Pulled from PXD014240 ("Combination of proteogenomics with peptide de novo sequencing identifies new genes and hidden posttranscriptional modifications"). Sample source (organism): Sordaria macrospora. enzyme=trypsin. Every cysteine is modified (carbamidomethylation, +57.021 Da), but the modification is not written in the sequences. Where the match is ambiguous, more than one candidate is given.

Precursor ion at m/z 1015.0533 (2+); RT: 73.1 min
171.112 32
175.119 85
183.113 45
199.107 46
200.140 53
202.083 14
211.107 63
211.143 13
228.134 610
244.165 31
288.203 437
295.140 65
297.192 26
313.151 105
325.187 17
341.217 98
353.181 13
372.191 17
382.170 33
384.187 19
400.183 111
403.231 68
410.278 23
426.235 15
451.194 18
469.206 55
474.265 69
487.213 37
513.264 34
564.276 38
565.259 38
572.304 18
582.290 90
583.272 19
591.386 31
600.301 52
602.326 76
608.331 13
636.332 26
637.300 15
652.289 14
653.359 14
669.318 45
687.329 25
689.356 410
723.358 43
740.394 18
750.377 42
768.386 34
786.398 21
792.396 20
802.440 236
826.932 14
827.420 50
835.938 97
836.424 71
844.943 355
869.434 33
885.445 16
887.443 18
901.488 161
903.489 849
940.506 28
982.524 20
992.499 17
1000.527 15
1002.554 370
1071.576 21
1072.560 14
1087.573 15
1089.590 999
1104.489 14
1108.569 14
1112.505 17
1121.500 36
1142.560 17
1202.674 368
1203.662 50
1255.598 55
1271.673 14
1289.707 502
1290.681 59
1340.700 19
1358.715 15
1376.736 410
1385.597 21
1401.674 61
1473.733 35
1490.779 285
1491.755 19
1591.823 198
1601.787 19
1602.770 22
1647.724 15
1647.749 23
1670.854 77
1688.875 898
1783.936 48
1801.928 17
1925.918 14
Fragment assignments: int. PT-CO (171.112), y1 (175.119), int. PT (199.107), a2 (200.140), int. NS (202.083), b2-NH3 (211.107), int. LP (211.143), b2 (228.134), y2 (288.203), int. PTN-H2O (295.140), int. PTN (313.151), int. NLP (325.187), b3 (341.217), int. PTNS (400.183), y3 (403.231), int. NLPT (426.235), y4 (474.265), int. PTNSS (487.213), int. PTNSSL (600.301), y5 (602.326), b6-NH3 (636.332), b6 (653.359), y6 (689.356), b7-NH3 (723.358), b7 (740.394), y7 (802.440), b8 (827.420), y16-H2O++ (835.938), y16-NH3++ (836.424), y16++ (844.943), y17++ (901.488), y8 (903.489), b9 (940.506), y9 (1002.554), y10-H2O (1071.576), y10-NH3 (1072.560), y10 (1089.590), y11 (1202.674), y12 (1289.707), y13-H2O (1358.715), y13 (1376.736), y14 (1490.779), y15 (1591.823), y16-H2O (1670.854), y16 (1688.875), y17-H2O (1783.936)
Putative peptide: LNLPTNSSLSVTLSQADLR
How sure: confident
Other candidates: -
Cleavages seen: 17 of 18 | From protein: Diphosphomevalonate decarboxylase (SMACR_03607, A0A8S8ZZ78) | Observed mass: 2028.092 Da | Order taken from the database: L1-N2